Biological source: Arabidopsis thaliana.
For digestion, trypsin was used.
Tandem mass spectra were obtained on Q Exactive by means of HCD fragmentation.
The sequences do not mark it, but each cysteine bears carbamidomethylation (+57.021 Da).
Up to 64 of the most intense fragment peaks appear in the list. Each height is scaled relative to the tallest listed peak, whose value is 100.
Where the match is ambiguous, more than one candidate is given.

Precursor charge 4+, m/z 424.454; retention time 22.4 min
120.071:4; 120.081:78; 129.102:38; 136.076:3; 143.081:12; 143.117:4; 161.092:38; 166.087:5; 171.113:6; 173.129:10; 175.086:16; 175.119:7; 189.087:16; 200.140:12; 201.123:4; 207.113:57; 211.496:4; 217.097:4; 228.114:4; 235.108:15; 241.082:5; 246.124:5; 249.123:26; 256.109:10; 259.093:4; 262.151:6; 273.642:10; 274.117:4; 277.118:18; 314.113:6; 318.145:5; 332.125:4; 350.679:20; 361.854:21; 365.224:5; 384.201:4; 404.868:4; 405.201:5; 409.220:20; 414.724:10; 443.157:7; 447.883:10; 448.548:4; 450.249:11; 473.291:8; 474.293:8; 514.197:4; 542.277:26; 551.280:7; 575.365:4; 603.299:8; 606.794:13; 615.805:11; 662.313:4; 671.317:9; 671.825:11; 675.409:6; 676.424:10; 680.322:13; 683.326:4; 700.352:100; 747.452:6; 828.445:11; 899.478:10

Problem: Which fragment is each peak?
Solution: [(175.119, "y1 +R"), (262.151, "y2 +S"), (409.220, "y3 +F"), (273.642, "y4^2 +H"), (603.299, "y5 +G"), (700.352, "y6 +P"), (350.679, "y6^2"), (828.445, "y7 +K"), (414.724, "y7^2"), (899.478, "y8 +A"), (450.249, "y8^2"), (551.280, "y9^2 +W[+15.9949]"), (615.805, "y10^2 +E"), (680.322, "y11^2 +E"), (189.087, "b2 +TS"), (683.326, "y6-NH3"), (542.277, "y9-H2O^2"), (606.794, "y10-H2O^2"), (671.317, "y11-H2O^2"), (671.825, "y11-NH3^2"), (318.145, "b3-H2O"), (161.092, "a2"), (200.140, "int. AK"), (207.113, "int. SF-CO"), (217.097, "int. SF-H2O"), (235.108, "int. SF"), (241.082, "int. EE-H2O"), (246.124, "int. W[+15.9949]A-CO"), (249.123, "int. FE-CO"), (259.093, "int. EE"), (274.117, "int. W[+15.9949]A"), (277.118, "int. FE"), (314.113, "int. EW[+15.9949]-H2O"), (332.125, "int. EW[+15.9949]"), (120.081, "immonium F")]

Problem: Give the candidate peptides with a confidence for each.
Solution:
1) TSFEEW[+15.9949]AKPGHFSR: highly likely, 90%

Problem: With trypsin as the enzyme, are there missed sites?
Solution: No, none.

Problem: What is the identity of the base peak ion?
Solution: m/z 700.352 is due to y6, that is, the last 6 residues (PGHFSR), charge 1+.